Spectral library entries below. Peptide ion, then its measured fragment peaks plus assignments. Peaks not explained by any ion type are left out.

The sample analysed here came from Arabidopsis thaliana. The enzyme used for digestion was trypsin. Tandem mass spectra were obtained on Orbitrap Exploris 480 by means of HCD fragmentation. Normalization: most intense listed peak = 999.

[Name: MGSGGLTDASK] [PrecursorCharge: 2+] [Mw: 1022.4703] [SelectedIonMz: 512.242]
  129.102; 311 <y1-18>
  130.087; 127 <y1-17>
  145.062; 114 <int(GS)>
  147.113; 235 <y1>
  161.075; 220 <a2>
  189.070; 416 <b2>
  199.072; 56 <int(TD-18)>
  217.083; 84 <int(TD)>
  234.146; 96 <y2>
  276.102; 119 <b3>
  305.183; 207 <y3>
  409.209; 69 <y9-18^2+>
  418.212; 59 <y9^2+>
  420.211; 172 <y4>
  437.719; 81 <y10-18^2+>
  521.259; 255 <y5>
  634.343; 129 <y6>
  691.366; 197 <y7>
  748.386; 478 <y8>
  835.419; 414 <y9>
  874.431; 215 <y10-18>
  892.442; 999 <y10>
//
ID confidence: 0.99

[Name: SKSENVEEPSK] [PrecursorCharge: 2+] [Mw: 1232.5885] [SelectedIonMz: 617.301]
  129.102; 999 <y1-18>
  130.087; 56 <y1-17>
  147.113; 86 <y1>
  185.092; 26 <int(PS)>
  189.088; 17 <int(SE-28)>
  198.124; 78 <b2-18>
  199.108; 42 <b2-17>
  216.135; 355 <b2>
  217.082; 29 <int(SE)>
  227.103; 20 <int(EP)>
  234.145; 73 <y2>
  285.156; 29 <b3-18>
  303.166; 42 <b3>
  313.188; 43 <y3-18>
  331.126; 40 <int(SEN)>
  331.198; 446 <y3>
  343.162; 15 <int(ENV)>
  430.193; 38 <int(SENV)>
  432.207; 25 <b4>
  442.230; 108 <y4-18>
  460.241; 84 <y4>
  472.204; 16 <int(ENVE)>
  529.225; 19 <b5-17>
  546.249; 13 <b5>
  564.780; 13 <y10-18^2+>
  565.273; 13 <y10-17^2+>
  571.273; 29 <y5-18>
  573.787; 99 <y10^2+>
  589.284; 109 <y5>
  608.297; 89 <prec-18^2+>
  645.322; 30 <b6>
  688.352; 83 <y6>
  756.347; 13 <b7-18>
  774.365; 26 <b7>
  802.396; 113 <y7>
  885.402; 23 <b8-18>
  903.407; 78 <b8>
  913.435; 19 <y8-18>
  931.440; 109 <y8>
  1000.459; 65 <b9>
  1018.470; 630 <y9>
  1087.493; 15 <b10>
//
ID confidence: 0.99

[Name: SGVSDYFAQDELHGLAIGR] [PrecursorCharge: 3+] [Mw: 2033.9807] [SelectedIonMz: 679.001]
  120.081; 385 <F immonium>
  136.076; 813 <Y immonium>
  145.061; 262 <b2>
  175.119; 144 <y1>
  187.108; 118 <int(VS)>
  219.113; 133 <int(FA)>
  232.141; 340 <y2>
  244.130; 400 <b3>
  345.224; 228 <y3>
  366.132; 414 <int(SDY)>
  416.263; 293 <y4>
  513.202; 125 <int(SDYF)>
  586.367; 999 <y6>
  595.821; 139 <y11-18^2+>
  596.314; 245 <y11-17^2+>
  640.346; 702 <y12^2+>
  713.878; 533 <y13^2+>
  723.431; 768 <y7>
  795.408; 360 <y14^2+>
  836.510; 340 <y8>
  852.927; 141 <y15^2+>
  853.426; 188 <y15^2+ isotope>
  896.439; 153 <y16^2+>
  965.555; 297 <y9>
  1080.580; 720 <y10>
  1208.644; 253 <y11>
  1279.680; 448 <y12>
//
ID confidence: 0.99

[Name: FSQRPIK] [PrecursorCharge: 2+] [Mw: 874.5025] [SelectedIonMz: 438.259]
  120.081; 999 <F immonium>
  129.103; 73 <y1-18>
  130.087; 124 <y1-17>
  147.113; 158 <y1>
  183.150; 19 <int(PI-28)>
  207.113; 155 <a2>
  211.145; 14 <int(PI)>
  216.099; 12 <int(SQ)>
  235.108; 56 <b2>
  260.138; 23 <b4^2+>
  260.198; 11 <y2>
  285.168; 22 <int(QR)>
  308.664; 42 <b5^2+>
  312.695; 13 <y5-17^2+>
  321.209; 18 <y5^2+>
  357.250; 39 <y3>
  364.725; 133 <y6^2+>
  372.200; 49 <int(SQR)>
  429.254; 30 <prec-18^2+>
  429.749; 23 <prec-17^2+>
  495.304; 11 <int(QRPI)>
  513.352; 52 <y4>
  519.268; 74 <b4>
  616.323; 19 <b5>
  624.385; 42 <y5-17>
  641.411; 207 <y5>
  701.411; 178 <a6>
  710.432; 58 <y6-18>
  711.418; 68 <y6-17>
  728.443; 542 <y6>
  729.405; 58 <b6>
//
ID confidence: 0.99